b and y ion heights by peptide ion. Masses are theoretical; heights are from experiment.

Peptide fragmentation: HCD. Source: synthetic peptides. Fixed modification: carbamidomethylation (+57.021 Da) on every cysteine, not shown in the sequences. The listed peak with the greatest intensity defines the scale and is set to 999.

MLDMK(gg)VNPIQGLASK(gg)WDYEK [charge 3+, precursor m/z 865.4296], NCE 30
(147.113,290) y1
(245.132,410) b2
(276.155,130) y2
(360.159,759) b3
(439.219,350) y3
(473.728,310) b7(2+)
(522.254,370) b8(2+)
(535.251,140) y7(2+)
(554.246,320) y4
(570.770,210) y8(2+)
(733.337,370) b5
(740.325,549) y5
(824.920,529) y13(2+)
(832.406,410) b6
(881.942,380) y14(2+)
(946.448,759) b7
(982.463,370) y6
(1043.501,160) b8
(1052.545,300) y16(2+)
(1069.495,929) y7
(1140.532,999) y8
(1156.585,230) b9
(1175.578,380) y18(2+)
(1253.616,270) y9
(1310.638,969) y10
(1438.696,549) y11
(1648.833,170) y13

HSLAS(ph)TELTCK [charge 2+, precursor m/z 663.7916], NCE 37
(147.113,430) y1
(225.098,999) b2
(307.143,839) y2
(338.182,110) b3
(408.191,599) y3
(409.219,140) b4
(521.275,310) y4
(650.318,80) y5
(751.365,120) y6
(806.308,100) b7

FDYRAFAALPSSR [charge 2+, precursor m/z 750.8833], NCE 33
(175.119,30) y1
(446.236,40) y4
(538.304,10) y10(2+)
(559.320,20) y5
(582.267,20) b4
(619.836,999) y11(2+)
(630.357,30) y6
(701.394,40) y7
(848.462,40) y8
(919.500,70) y9
(942.447,20) b8
(1055.531,40) b9

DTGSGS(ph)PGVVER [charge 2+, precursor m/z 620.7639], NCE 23
(175.119,150) y1
(217.082,270) b2
(274.103,70) b3
(304.162,250) y2
(361.135,200) b4
(403.230,699) y3
(484.216,140) y9(2+)
(512.727,979) y10(2+)
(559.320,80) y5
(585.155,60) b6
(656.373,999) y6
(823.371,240) y7
(838.298,110) b9
(880.392,490) y8
(967.424,210) y9
(1024.446,440) y10
(1066.409,70) b11

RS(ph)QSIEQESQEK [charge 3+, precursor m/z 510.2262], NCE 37
(147.113,549) y1
(276.155,390) y2
(404.214,240) y3
(491.246,999) y4
(539.197,899) b4
(620.289,569) y5
(748.347,250) y6
(781.324,440) b6
(877.390,360) y7

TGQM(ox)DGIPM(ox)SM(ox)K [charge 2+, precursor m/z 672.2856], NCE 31
(147.113,30) y1
(159.076,70) b2
(287.135,150) b3
(294.148,40) y2
(381.180,130) y3
(434.170,100) b4
(528.216,40) y4
(549.197,70) b5
(593.251,20) y10(2+)
(606.219,40) b6
(621.762,10) y11(2+)
(625.268,999) y5
(719.303,80) b7
(738.352,30) y6
(795.374,120) y7
(910.401,120) y8
(1057.436,120) y9

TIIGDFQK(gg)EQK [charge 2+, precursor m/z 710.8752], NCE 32
(147.113,70) y1
(215.139,709) b2
(275.171,60) y2
(328.223,40) b3
(385.245,10) b4
(404.214,60) y3
(461.243,40) y6(2+)
(518.757,30) y7(2+)
(547.267,100) y8(2+)
(603.809,330) y9(2+)
(646.352,200) y4
(647.340,40) b6
(660.351,20) y10(2+)
(774.410,120) y5
(775.398,30) b7
(921.479,250) y6
(1036.506,180) y7
(1093.527,999) y8
(1206.611,709) y9

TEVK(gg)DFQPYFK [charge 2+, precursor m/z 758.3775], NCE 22
(147.113,90) y1
(231.098,260) b2
(294.181,100) y2
(330.166,110) b3
(457.245,50) y3
(554.297,659) y4
(572.304,180) b4
(593.798,190) y8(2+)
(643.332,999) y9(2+)
(682.356,70) y5
(687.331,110) b5
(707.854,80) y10(2+)
(829.424,130) y6
(834.399,80) b6
(944.451,440) y7
(962.458,390) b7
(1186.589,310) y8
(1222.574,70) b9
(1285.658,130) y9
(1369.642,90) b10

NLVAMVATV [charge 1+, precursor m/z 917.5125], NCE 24
(219.134,10) y2
(228.134,70) b2
(290.171,20) y3
(327.203,220) b3
(389.239,20) y4
(398.240,430) b4
(520.280,110) y5
(529.280,789) b5
(591.317,100) y6
(628.349,999) b6
(690.385,40) y7
(699.386,539) b7
(800.433,410) b8

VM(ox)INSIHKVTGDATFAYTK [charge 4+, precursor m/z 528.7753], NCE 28
(147.113,166) y1
(247.111,333) b2
(248.160,214) y2
(315.168,238) y5(2+)
(360.195,24) b3
(365.692,95) y6(2+)
(411.224,333) y3
(437.896,119) b12(3+)
(461.575,119) b13(3+)
(470.258,24) b8(2+)
(474.238,95) b4
(480.249,95) y13(3+)
(482.261,785) y4
(495.257,95) b14(3+)
(519.792,24) b9(2+)
(561.270,24) b5
(584.969,24) y16(3+)
(598.826,71) b11(2+)
(622.663,119) y17(3+)
(629.329,999) y5
(651.340,71) y12(2+)
(656.340,166) b12(2+)
(671.675,119) y18(3+)
(691.858,166) b13(2+)
(719.870,119) y13(2+)
(730.377,309) y6
(742.382,166) b14(2+)
(801.414,71) y7
(811.413,24) b7
(876.949,24) y16(2+)
(916.441,24) y8

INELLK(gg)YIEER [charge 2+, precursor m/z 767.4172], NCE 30
(175.119,120) y1
(228.134,330) b2
(304.162,190) y2
(357.177,819) b3
(433.204,430) y3
(470.261,330) b4
(476.248,50) y6(2+)
(532.790,150) y7(2+)
(546.288,260) y4
(583.345,70) b5
(589.332,80) y8(2+)
(653.854,110) y9(2+)
(709.352,999) y5
(710.875,280) y10(2+)
(825.483,140) b6
(951.489,929) y6
(988.546,50) b7
(1064.573,849) y7
(1101.630,50) b8
(1177.658,410) y8
(1306.700,260) y9
(1420.743,80) y10